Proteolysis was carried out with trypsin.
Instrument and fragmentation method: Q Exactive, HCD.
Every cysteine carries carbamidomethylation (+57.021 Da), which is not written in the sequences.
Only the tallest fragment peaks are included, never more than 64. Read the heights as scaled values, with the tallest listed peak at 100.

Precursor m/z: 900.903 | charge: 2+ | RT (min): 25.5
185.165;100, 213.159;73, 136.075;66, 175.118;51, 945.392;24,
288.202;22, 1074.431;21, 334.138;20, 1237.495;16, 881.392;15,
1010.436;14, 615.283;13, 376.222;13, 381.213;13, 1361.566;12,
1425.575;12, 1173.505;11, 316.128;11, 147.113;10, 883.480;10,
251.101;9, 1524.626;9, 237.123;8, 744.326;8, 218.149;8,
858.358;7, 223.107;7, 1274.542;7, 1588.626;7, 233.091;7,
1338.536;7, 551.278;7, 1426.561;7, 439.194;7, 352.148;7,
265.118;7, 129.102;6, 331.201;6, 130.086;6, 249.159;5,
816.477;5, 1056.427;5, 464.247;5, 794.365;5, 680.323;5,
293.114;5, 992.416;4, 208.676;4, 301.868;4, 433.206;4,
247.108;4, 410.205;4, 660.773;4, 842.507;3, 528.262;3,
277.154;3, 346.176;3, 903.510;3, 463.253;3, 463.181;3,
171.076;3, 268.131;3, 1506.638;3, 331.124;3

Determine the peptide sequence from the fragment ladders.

Neutral mass 1799.791 Da (precursor m/z 900.903, 2+).

y series, C-terminal residue first, counted from water plus a proton (19.018):
y1 147.113: +128.095 = K
y2 218.149: +71.036 = A
y3 381.213: +163.064 = Y
y5 615.283: +234.070 = maybe M(+15.99) + S; order not shown
y6 744.326: +129.043 = E
y7 858.358: +114.032 = N
y8 945.392: +87.034 = S
y9 1074.431: +129.039 = E
y10 1237.495: +163.064 = Y
y11 1338.536: +101.041 = T
y12 1425.575: +87.039 = S
y13 1588.626: +163.051 = Y
Whole peptide (MH+) minus the last y ion: 212.17 = a gap that this step does not resolve

b ions, from the N-terminus, starting at a proton (1.007):
b2 213.159: +212.152 = maybe L/I + V; order not shown
b3 376.222: +163.063 = Y
b4 463.253: +87.031 = S

Putting the steps together: (212.152 Da)YSTYESNE(234.070 Da)YAK. This is not a full sequence.

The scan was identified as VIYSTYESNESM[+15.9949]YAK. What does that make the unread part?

212.152 = VI (calculated 212.152)
234.070 = SM[+15.9949] (calculated 234.067)
Peptide mass: 1799.792 Da (calculated).

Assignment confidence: 99%
Explained peaks: y1+ = 147.113, y2+ = 218.149, y3+ = 381.213, y5+ = 615.283, y6+ = 744.326, y7+ = 858.358, y8+ = 945.392, y9+ = 1074.431, y10+ = 1237.495, y11+ = 1338.536, y12+ = 1425.575, y13+ = 1588.626, b2+ = 213.159, b3+ = 376.222, b4+ = 463.253, y1-H2O+ = 129.102, y1-NH3+ = 130.086, y4-CH4SO+ = 464.247, y5-CH4SO+ = 551.278, y6-CH4SO+ = 680.323, y7-CH4SO+ = 794.365, y8-CH4SO+ = 881.392, y9-CH4SO+ = 1010.436, y9-H2O+ = 1056.427, y10-CH4SO+ = 1173.505, y11-CH4SO+ = 1274.542, y11-H2O++ = 660.773, a2+ = 185.165, int YS-CO = 223.107, int YS-H2O = 233.091, int TY-CO = 237.123, int TY-H2O = 247.108, int IY-CO = 249.159, int YS = 251.101, int TY = 265.118, int IY = 277.154, int YE = 293.114, int ESN = 331.124, int YST-H2O = 334.138, int YST = 352.148, imm. Y = 136.075